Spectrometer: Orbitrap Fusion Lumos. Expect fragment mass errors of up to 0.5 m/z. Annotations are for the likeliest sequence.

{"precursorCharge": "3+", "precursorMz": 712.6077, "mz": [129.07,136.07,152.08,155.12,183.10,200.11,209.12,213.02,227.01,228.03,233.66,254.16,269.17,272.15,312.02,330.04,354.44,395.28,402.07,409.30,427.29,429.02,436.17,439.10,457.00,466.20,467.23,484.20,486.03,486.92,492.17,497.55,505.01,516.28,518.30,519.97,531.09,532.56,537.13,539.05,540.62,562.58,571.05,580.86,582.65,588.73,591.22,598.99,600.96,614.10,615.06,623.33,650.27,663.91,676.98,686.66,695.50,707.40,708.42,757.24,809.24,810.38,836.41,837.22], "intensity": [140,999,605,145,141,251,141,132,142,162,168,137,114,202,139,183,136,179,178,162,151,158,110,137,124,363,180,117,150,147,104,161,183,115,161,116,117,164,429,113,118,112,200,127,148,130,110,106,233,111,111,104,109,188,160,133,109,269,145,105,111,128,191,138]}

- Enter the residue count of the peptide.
  Peptide length = 18 residues.

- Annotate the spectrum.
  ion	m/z
y5+	537.13
y4+	466.20
y7+	707.40
a2+	200.11
y2+	272.15
y8+	836.41
b2+	228.03
y3+	409.30
y7+ iso1	708.42
y2-H2O+	254.16
y6+	650.27

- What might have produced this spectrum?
  NIS[Phospho]LS[Phospho]S[Phospho]EEEAEGLAGHPR - secure

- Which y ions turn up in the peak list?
  y2, y3, y4, y5, y6, y7 and y8.

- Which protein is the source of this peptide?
  Rab-like protein 6 (Rabl6, Q5U3K5), residues 478 to 495.

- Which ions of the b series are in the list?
  b2.